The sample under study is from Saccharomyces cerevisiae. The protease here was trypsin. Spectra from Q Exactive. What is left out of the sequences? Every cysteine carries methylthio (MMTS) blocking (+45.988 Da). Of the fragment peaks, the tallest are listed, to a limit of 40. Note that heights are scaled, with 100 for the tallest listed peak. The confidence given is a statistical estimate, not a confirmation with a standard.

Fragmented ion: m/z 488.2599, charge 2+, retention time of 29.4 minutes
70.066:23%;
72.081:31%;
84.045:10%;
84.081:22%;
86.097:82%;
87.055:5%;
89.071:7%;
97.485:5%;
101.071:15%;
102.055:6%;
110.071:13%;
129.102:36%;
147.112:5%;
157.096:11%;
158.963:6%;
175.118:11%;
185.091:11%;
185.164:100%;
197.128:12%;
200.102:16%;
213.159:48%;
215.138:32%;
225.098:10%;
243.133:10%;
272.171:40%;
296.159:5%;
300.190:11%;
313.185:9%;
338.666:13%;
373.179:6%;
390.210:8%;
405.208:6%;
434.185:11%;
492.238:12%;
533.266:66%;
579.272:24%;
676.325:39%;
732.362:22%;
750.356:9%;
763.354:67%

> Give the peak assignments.
147.11 [y1] | 405.21 [y4] | 492.24 [y5] | 579.27 [y6] | 676.33 [y7] | 338.67 [y7++] | 763.35 [y8] | 213.16 [b2] | 300.19 [b3] | 129.10 [y1-H2O] | 373.18 [y8-H2O++] | 185.16 [a2] | 157.10 [int SP-CO] | 185.09 [int SP] | 70.07 [imm(P)] | 72.08 [imm(V)] | 84.08 [imm(K-NH3)] | 86.10 [imm(L/I)] | 87.06 [imm(N)]

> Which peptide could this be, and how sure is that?
LVSPSSGSNK 99%

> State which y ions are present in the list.
y1, y4, y5, y6, y7 and y8.

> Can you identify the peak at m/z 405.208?
m/z 405.208 represents y4, namely the last 4 residues (GSNK), charge 1+.